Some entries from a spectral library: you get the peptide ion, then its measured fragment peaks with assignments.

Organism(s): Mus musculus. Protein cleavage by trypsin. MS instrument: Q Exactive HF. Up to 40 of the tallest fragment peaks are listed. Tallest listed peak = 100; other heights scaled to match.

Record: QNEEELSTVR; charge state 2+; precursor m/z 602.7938
630.824 : 100, 462.266 : 95 "y4+", 86.097 : 88 "immonium L/I",
129.102 : 79, 175.119 : 78 "y1+", 343.199 : 76,
593.788 : 74 "parent-H2O++", 575.348 : 67 "y5+", 242.150 : 63,
102.055 : 61 "immonium E", 136.076 : 49, 704.387 : 49 "y6+",
358.255 : 48, 833.428 : 48 "y7+", 346.180 : 47,
226.082 : 47 "b2-NH3+", 357.251 : 45, 84.045 : 44 "immonium E-H2O",
258.143 : 42, 370.211 : 41, 361.208 : 38,
962.477 : 37 "y8+", 152.056 : 36, 190.053 : 36,
147.112 : 32, 788.844 : 31, 675.344 : 31,
344.184 : 30 "y6-NH3++", 988.495 : 29, 375.234 : 29 "y3+",
120.082 : 28, 84.081 : 27, 169.097 : 26,
140.503 : 25, 944.493 : 25, 87.056 : 24 "immonium N",
101.072 : 24 "a1+", 259.091 : 24, 198.087 : 23,
132.102 : 22
Probability correct: 99%